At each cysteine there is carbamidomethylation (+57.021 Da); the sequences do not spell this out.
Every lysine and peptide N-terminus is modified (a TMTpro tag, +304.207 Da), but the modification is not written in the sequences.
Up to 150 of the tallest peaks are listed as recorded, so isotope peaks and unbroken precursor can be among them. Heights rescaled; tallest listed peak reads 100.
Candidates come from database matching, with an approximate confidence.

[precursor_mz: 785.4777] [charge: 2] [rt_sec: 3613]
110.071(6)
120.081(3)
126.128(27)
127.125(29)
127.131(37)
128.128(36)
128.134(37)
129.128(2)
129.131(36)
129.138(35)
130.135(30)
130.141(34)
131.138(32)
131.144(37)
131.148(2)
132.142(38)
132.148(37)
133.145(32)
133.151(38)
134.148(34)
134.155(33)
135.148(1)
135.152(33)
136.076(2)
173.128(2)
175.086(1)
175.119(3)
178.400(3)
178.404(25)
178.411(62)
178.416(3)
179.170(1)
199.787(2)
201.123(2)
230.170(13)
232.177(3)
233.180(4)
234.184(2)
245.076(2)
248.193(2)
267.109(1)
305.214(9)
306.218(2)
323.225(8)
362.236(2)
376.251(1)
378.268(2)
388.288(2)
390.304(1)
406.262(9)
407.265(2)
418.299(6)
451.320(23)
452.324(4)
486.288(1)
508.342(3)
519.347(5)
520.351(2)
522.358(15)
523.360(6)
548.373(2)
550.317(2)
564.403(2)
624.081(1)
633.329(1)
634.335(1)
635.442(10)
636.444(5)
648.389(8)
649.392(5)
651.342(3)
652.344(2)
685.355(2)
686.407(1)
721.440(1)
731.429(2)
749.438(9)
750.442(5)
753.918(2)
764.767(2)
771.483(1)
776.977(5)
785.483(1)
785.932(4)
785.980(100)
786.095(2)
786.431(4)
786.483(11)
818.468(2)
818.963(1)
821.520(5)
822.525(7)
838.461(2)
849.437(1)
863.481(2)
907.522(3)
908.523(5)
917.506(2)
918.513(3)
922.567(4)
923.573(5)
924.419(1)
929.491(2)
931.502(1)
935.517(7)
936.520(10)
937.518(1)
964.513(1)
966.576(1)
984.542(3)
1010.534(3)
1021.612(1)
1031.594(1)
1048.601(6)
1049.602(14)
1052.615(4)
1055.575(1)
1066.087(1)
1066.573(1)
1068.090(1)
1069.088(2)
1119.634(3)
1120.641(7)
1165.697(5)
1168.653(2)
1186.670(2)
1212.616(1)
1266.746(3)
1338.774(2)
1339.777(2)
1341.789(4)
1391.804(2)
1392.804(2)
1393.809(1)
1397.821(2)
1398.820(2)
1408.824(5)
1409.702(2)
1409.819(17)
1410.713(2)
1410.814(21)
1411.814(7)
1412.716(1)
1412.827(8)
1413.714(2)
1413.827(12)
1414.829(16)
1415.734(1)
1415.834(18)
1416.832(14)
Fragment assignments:
y1	451.32
y2	522.36
y3	635.44
y4	821.52
y5	922.57
b1	406.26
b2	519.35
b3	648.39
b4	749.44
b5	935.52
b6	1048.60
b7	1119.63
b4-H2O	731.43
b5-H2O	917.51
a1	378.27
a4	721.44
a5	907.52
parent 2+	785.48
tag ion	305.21
reporter ion	126.13
reporter ion	127.13
reporter ion	127.13
reporter ion	128.13
reporter ion	128.13
reporter ion	129.13
reporter ion	129.13
reporter ion	129.14
reporter ion	130.14
reporter ion	130.14
reporter ion	131.14
reporter ion	131.14
reporter ion	131.15
reporter ion	132.14
reporter ion	132.15
reporter ion	133.15
reporter ion	133.15
reporter ion	134.15
reporter ion	134.16
reporter ion	135.15
reporter ion	135.15
tag ion isotope	306.22
b1 isotope	407.27
y1 isotope	452.32
b2 isotope	520.35
y2 isotope	523.36
y3 isotope	636.44
b3 isotope	649.39
b4 isotope	750.44
Best hit: TLETWIAK
Confidence in the match: 0.99
Mods: only the fixed ones | Cleavages seen: 7 of 7 | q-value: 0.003 | Organism: Homo sapiens | Cleavage: one end was not made by the enzyme | Residues whose order the peaks leave open: none

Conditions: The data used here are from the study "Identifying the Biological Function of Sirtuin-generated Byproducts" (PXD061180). The analysed material came from Homo sapiens. Conditions of this sample: strain: HCT116; material: cell lysate; extract: soluble fraction after 48-58 °C heat gradient; multiplexed treatments: water control, O-acetyl-ADP-ribose, ADP-ribose, nicotinamide, NAD, AMP (1 mM each). The digesting enzyme was trypsin. Fragmentation was carried out by HCD, with Orbitrap Fusion Lumos as the instrument.